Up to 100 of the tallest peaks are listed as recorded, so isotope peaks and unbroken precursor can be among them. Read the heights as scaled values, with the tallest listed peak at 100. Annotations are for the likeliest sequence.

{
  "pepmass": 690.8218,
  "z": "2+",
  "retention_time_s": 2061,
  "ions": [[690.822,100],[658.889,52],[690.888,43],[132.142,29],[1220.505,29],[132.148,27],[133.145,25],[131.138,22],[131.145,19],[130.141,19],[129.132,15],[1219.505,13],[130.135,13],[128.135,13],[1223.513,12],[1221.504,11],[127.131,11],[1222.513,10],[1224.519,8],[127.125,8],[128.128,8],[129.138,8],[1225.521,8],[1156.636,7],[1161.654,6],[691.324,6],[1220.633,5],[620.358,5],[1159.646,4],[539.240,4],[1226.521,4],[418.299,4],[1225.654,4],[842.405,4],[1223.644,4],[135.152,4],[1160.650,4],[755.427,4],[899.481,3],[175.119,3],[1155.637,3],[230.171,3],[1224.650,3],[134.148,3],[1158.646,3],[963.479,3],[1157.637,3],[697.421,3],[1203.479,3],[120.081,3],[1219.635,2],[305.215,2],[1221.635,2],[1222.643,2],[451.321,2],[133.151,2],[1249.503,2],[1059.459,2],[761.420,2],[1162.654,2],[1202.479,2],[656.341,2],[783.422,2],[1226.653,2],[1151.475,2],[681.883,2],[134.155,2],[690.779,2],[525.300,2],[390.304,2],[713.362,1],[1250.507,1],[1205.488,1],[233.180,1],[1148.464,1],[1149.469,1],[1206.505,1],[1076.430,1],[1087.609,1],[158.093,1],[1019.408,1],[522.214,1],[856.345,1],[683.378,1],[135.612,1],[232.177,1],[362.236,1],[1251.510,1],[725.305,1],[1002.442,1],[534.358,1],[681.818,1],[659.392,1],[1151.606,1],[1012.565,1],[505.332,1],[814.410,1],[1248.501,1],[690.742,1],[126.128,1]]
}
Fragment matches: immonium F (120.081); reporter ion (126.128); reporter ion (127.125); reporter ion (127.131); reporter ion (128.128); reporter ion (128.135); reporter ion (129.132); reporter ion (129.138); reporter ion (130.135); reporter ion (130.141); reporter ion (131.138); reporter ion (131.145); reporter ion (132.142); reporter ion (132.148); reporter ion (133.145); reporter ion (133.151); reporter ion (134.148); reporter ion (134.155); reporter ion (135.152); y1-NH3 (158.093); y1 (175.119); tag ion (305.215); b1 (362.236); y4-NH3 (522.214); b2 (525.300); y4 (539.240); b3 (656.341); parent-H2O++ (681.818); parent++ (690.822); parent++ M+1 (691.324); b4 (713.362); y6 (725.305); a5 (814.410); b5 (842.405); y7 (856.345); b6 (1002.442); y8 (1019.408); b7 (1059.459)
Best candidate: (+304.21)-GYMGEC(+57.02)GFR, probability 0.90
Modifications: a TMTpro tag on the N-terminus and carbamidomethylation on C6 | Share of listed intensity explained: 54% | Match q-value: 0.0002 | Protein: Alanine aminotransferase 1 (Gpt, Q8QZR5) | Location: 315-323 | Organism: Mus musculus | Neutral mass: 1379.629 Da | Stretches of unproven order: none

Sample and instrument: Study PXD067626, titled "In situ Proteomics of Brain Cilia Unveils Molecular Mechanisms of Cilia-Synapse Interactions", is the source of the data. Sample species: Mus musculus. Proximity biotinylation with an Arl13b-TurboID knock-in mouse was used to map the proteome of primary cilia in brain and compare it with kidney cilia. Streptavidin-enriched biotinylated proteins from TurboID and control tissues were quantified by multiplexed TMTpro proteomics after high-pH fractionation. Experimental condition: extract: streptavidin-enriched biotinylated proteins; fraction: fraction 5. Proteolytic enzyme: trypsin. The method of fragmentation was HCD.